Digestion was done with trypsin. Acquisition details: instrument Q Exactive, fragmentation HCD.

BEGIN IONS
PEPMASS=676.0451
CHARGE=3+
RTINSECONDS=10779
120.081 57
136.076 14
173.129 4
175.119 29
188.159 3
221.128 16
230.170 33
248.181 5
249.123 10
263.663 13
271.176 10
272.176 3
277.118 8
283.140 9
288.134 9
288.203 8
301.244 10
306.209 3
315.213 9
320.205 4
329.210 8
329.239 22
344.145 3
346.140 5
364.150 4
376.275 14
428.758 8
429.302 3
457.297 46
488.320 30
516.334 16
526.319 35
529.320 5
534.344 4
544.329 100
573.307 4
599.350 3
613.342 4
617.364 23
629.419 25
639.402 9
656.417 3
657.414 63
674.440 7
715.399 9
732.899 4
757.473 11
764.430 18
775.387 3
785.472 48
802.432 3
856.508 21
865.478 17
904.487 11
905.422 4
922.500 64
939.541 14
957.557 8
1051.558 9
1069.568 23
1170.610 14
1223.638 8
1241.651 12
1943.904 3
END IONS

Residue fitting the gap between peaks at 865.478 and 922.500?
The separation is 57.022, consistent with glycine (G) at residue mass 57.021.

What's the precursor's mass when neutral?
Using (m/z − 1.00728) × 3, the mass is 2025.113 Da.

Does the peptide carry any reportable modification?
Yes, this peptide has a TMT 6/10/11-plex tag on the N-terminus.

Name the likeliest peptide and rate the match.
#1 (tmt)-VQSLQATFGTFESILR	0.99

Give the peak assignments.
120.081: Imm-F
175.119: y1
221.128: int(TF-CO)
230.170: whole tag
249.123: int(TF)
271.176: y2-NH3
277.118: int(FE)
288.203: y2
301.244: a1
329.239: b1
346.140: int(FES-H2O)
364.150: int(FES)
429.302: a2
457.297: b2
488.320: y4
516.334: a3
526.319: b3-H2O
544.329: b3
599.350: y5-H2O
617.364: y5
629.419: a4
639.402: b4-H2O
657.414: b4
732.899: y13-H2O++
757.473: a5
764.430: y6
785.472: b5
856.508: b6
865.478: y7
904.487: y8-H2O
922.500: y8
939.541: b7-H2O
957.557: b7
1051.558: y9-H2O
1069.568: y9
1170.610: y10
1223.638: y11-H2O
1241.651: y11